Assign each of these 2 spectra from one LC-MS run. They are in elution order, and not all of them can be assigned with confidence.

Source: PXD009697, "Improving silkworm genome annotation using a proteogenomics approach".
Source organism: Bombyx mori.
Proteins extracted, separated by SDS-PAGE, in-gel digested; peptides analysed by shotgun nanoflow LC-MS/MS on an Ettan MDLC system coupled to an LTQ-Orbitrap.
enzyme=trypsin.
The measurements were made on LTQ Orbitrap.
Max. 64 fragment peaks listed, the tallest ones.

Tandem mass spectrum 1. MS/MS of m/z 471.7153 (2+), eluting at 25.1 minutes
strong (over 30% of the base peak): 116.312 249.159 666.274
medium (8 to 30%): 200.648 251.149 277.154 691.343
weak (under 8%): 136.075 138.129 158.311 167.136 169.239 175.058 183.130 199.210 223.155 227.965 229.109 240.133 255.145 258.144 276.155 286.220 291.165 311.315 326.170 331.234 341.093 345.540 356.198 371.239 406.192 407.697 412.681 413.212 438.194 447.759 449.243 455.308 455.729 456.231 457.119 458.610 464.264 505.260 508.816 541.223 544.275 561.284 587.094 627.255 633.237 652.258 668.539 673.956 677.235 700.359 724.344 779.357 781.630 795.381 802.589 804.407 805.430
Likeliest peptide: YLC[+58.0055]VDGSK
Confidence: medium
Assignments:
666.274	y(6)
249.159	a(2)
277.154	b(2)
505.260	y(5)
136.075	Y immonium
779.357	y(7)
406.192	y(4)
291.165	y(3)
652.258	b(5)

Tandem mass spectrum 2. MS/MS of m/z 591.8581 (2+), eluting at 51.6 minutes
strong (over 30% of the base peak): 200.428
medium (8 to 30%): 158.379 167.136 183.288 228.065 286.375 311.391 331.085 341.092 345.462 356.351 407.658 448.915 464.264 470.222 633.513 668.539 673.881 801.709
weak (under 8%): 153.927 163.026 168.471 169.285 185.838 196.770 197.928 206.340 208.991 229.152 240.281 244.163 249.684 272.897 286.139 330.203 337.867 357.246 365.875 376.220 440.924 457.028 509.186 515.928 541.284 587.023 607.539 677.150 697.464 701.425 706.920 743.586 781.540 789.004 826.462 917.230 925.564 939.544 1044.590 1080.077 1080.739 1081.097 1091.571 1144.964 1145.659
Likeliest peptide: SGLDLNIILPK
Confidence: low
Assignments:
939.544	b(9)
357.246	y(3)
826.462	b(8)
925.564	y(8)
244.163	y(2)